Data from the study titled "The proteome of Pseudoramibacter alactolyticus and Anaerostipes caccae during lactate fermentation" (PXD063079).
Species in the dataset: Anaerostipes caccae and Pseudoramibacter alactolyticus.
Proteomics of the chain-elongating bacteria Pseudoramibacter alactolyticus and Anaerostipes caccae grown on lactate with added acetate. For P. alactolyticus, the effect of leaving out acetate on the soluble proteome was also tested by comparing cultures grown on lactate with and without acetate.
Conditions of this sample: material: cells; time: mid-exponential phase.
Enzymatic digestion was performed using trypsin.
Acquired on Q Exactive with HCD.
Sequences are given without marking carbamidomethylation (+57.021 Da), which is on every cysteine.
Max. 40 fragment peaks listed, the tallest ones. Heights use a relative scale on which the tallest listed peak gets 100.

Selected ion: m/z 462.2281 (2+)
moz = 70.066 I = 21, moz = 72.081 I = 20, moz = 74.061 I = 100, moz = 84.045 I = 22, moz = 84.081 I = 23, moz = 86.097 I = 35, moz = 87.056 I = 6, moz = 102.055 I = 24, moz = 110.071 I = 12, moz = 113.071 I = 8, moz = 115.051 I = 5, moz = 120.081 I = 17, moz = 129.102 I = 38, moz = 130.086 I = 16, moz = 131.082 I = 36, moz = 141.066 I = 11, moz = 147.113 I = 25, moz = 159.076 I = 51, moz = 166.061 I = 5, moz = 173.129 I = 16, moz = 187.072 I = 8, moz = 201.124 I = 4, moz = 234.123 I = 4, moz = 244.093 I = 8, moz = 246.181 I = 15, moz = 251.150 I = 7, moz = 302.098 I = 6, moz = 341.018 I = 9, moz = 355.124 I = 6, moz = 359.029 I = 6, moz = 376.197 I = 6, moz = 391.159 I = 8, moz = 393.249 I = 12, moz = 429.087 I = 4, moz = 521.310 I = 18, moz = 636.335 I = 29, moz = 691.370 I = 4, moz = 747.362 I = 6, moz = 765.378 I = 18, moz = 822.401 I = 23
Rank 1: TGEDGAFVK
Match probability: 0.99
Modified residues: none
Molecular formula: C40H62N10O15
Calculated mass: 922.4396 Da
Precursor mass error: +2.2 ppm
Share of listed intensity explained: 77%
Cleavages seen: 7 of 8
Species: Anaerostipes caccae
Neutral mass: 922.442 Da
Stretches of unproven order: G5-A6
Identified fragments:
74.061 → a1
159.076 → b2
129.102 → y1-H2O
131.082 → a2
636.335 → y6
147.113 → y1
102.055 → imm. E
822.401 → y8
84.081 → imm. K-NH3
84.045 → imm. E-H2O
72.081 → imm. V
521.310 → y5
765.378 → y7
120.081 → imm. F
130.086 → y1-NH3
246.181 → y2
393.249 → y3
141.066 → b2-H2O
391.159 → DGAF internal
187.072 → GE internal
244.093 → DGA internal
302.098 → GED internal
747.362 → y7-H2O